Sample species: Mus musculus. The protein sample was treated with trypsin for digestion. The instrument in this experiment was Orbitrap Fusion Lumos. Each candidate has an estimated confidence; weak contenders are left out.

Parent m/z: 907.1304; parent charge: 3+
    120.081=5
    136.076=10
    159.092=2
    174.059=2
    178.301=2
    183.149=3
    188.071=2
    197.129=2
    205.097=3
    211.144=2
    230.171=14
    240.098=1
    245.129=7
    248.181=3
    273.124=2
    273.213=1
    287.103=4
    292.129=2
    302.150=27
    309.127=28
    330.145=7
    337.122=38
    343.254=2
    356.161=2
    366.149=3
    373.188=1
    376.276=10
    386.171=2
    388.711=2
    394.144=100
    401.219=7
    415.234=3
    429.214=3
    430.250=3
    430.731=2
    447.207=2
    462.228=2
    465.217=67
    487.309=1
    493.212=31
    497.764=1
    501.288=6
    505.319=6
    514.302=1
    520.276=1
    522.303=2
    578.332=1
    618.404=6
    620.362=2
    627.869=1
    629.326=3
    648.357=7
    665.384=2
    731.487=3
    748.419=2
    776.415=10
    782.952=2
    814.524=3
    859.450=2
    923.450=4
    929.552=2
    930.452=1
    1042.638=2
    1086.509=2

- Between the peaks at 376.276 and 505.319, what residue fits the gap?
  It works out to 129.043, which fits glutamate (E) (residue mass 129.043).

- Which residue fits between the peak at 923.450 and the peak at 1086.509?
  The residue matching the gap of 163.059 is tyrosine (Y), residue mass 163.063.

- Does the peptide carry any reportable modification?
  Yes, it carries a TMT 6/10/11-plex tag on the N-terminus, oxidation on M6, oxidation on M15 and a TMT 6/10/11-plex tag on K19.

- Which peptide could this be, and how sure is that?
  [TMT6plex]-AEAFQM[Oxidation]YQEAAQLDM[Oxidation]LLEK[TMT6plex]
Estimated probability: 99%

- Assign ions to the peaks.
  whole tag (230.171), immonium Y (136.076), b5 (776.415), y1 (376.276), b4 (648.357), y2 (505.319), y3 (618.404), b3 (501.288), immonium F (120.081), b6 (923.450), b2 (430.250), y5-64 (814.524), y4 (731.487), b6-64 (859.450), a4 (620.362), b7 (1086.509), y6-64 (929.552), a5 (748.419), y7-64 (1042.638), y2-18 (487.309), a1 (273.213)

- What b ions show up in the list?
  b2, b3, b4, b5, b6 and b7.

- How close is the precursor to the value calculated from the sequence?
  The error is +1.6 ppm, given a calculated m/z of 907.1290.

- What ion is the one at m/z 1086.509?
  mz=1086.509; ion=b7; description=the first 7 residues (AEAFQMY), charge 1+